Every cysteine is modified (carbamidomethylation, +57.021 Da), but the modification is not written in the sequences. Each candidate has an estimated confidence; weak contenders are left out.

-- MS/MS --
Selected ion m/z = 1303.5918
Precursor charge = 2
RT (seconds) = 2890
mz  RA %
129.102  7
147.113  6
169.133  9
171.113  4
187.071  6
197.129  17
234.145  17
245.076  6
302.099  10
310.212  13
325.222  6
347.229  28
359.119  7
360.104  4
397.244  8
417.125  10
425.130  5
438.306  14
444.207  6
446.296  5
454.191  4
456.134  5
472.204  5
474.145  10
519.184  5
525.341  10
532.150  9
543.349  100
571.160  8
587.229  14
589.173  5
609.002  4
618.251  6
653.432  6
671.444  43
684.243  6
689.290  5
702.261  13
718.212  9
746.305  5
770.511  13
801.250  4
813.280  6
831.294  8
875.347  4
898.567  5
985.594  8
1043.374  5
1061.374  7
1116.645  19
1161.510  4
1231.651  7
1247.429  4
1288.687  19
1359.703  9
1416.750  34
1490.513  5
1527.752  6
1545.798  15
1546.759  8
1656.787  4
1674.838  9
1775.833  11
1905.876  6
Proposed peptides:
* IGDGEDDETEEGAGDMSQVKPVLSK (prob. 99%)
Modified residues: none
Formula: C106H172N28O46S
Precursor mass error: -0.4 ppm
Cleavages seen: 19 of 24
Observed mass: 2605.169 Da
Fragment ions:
ion	m/z
y1	147.113
y2	234.145
y3	347.229
y4	446.296
y5	543.349
y6	671.444
y7	770.511
y8	898.567
y9	985.594
y10	1116.645
y12	1288.687
y14	1416.750
y15	1545.798
y16	1674.838
b2	171.113
b5	472.204
b6	587.229
b7	702.261
b8	831.294
b10	1061.374
y1-18	129.102
y5-18	525.341
y6-18	653.432
b5-18	454.191
b7-18	684.243
b8-18	813.280
b10-18	1043.374
a5	444.207
internal PV-28	169.133
internal GE	187.071
internal PV	197.129
internal ED	245.076
internal DGE	302.099
internal PVL	310.212
internal VKP	325.222
internal GDGE	359.119
internal EDD	360.104
internal PVLS	397.244
internal DGED	417.125
internal KPVL	438.306

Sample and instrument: The origin of the sample is Homo sapiens. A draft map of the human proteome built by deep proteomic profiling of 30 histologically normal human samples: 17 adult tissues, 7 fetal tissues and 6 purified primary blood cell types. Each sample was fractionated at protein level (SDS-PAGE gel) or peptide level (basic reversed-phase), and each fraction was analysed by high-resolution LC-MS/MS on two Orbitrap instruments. Experimental condition: clinical group: histologically normal; time: adult; material: retina; extract: basic reversed-phase peptide fractionation; method: basic reversed-phase fractionation, LTQ Orbitrap Elite; fraction: 20. Peptides were produced with trypsin as the protease. How were the ions fragmented? By HCD.